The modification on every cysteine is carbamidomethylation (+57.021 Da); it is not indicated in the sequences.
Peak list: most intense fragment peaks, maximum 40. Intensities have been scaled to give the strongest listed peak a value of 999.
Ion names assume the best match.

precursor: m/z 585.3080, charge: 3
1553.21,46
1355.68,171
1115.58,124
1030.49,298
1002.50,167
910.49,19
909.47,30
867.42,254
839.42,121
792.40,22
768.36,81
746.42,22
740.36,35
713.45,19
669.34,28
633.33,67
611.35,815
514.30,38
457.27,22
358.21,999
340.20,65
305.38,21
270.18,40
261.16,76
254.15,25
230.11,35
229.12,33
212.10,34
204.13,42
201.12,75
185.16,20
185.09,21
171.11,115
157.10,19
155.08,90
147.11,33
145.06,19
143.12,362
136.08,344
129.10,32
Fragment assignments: 358.21 (y4), 611.35 (y7), 143.12 (a2), 136.08 (imm(Y)), 1030.49 (b9), 867.42 (b8), 839.42 (a8), 171.11 (b2), 155.08 (int PG), 768.36 (b7), 261.16 (y3), 340.20 (y4-H2O), 204.13 (y2), 270.18 (b3), 514.30 (y6), 740.36 (a7), 212.10 (int PGG), 147.11 (y1), 129.10 (y1-H2O), 792.40 (y15²⁺), 457.27 (y5), 185.09 (int PS), 157.10 (int GV)
Top hit: GLVEPSYVYLPGVPGGK with a sodium ion in place of a proton (+21.982 Da); the site is not settled
Chance of being right: 0.90
Precursor neutral mass: 1752.902 Da

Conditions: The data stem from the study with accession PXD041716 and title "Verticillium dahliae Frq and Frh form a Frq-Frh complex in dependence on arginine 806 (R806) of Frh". Derived from Verticillium dahliae JR2. Experimental condition: strain: JR2; material: mycelium; medium: simulated xylem medium; time: 2 days; extract: GFP pull-down eluate. The enzyme used for digestion was trypsin. Instrument = Q Exactive HF. Fragment peaks have been charge-reduced to 1+ wherever their charge could be determined.